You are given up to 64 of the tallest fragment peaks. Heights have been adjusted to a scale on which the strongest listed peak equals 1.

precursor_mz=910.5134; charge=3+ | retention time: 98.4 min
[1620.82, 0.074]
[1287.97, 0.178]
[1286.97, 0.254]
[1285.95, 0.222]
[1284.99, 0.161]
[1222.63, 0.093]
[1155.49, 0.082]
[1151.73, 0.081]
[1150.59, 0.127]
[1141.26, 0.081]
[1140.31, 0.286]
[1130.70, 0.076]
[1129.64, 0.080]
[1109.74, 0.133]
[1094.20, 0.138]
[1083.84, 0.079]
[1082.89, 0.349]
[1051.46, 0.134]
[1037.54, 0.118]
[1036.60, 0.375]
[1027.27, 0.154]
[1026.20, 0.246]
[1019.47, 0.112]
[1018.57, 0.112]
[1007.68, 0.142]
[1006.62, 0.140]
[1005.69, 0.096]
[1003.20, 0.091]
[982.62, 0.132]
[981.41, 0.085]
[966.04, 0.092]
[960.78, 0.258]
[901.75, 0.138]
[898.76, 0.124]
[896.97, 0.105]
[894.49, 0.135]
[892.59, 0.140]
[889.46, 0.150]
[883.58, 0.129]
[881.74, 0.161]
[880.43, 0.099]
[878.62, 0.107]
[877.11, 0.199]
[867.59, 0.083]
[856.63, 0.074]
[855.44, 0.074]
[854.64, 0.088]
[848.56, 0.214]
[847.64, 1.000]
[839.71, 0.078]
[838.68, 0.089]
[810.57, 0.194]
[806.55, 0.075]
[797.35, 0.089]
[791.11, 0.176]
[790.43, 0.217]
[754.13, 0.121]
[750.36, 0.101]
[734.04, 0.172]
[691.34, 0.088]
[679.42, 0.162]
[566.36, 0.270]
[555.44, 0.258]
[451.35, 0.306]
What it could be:
  [+304.2071]-MQLK[+304.2071]PMEINPEMLN[+0.9840]K[+304.2071], probability 99%
Mods: a TMTpro tag on the N-terminus, a TMTpro tag on K4, deamidation on N14 and a TMTpro tag on K15
Elemental formula: C102[13C]21H208N22[15N]6O33S3
Precursor error: +1.3 ppm
Backbone bonds with an ion: 8 of 14
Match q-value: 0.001
Precursor neutral mass: 2728.518 Da
Residues whose order the peaks leave open: M1-K4, P5-E7, P10-E11
Ion assignments: y1 451.35 | b4^2 555.44 | y2 566.36 | y3 679.42 | b7^2 734.04 | b8^2 790.43 | y4 810.57 | b9-H2O^2 838.68 | b9^2 847.64 | b11^2 960.78 | b12^2 1026.20 | y6 1036.60 | y6 iso1 1037.54 | b13^2 1082.89 | b4 1109.74 | b14^2 1140.31 | y7 1150.59 | y7 iso1 1151.73 | y11 1620.82

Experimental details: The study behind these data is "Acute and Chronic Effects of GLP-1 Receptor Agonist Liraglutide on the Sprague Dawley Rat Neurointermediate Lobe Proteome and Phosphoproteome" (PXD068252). Source species: Rattus norvegicus. Sample details: material: neurointermediate lobe of pituitary; strain: Sprague Dawley; fraction: 12. Digestion: trypsin. For these measurements the instrument was Orbitrap Fusion Lumos and fragmentation was done by CID. Fragments were measured at unit resolution, so match them within 0.5 m/z.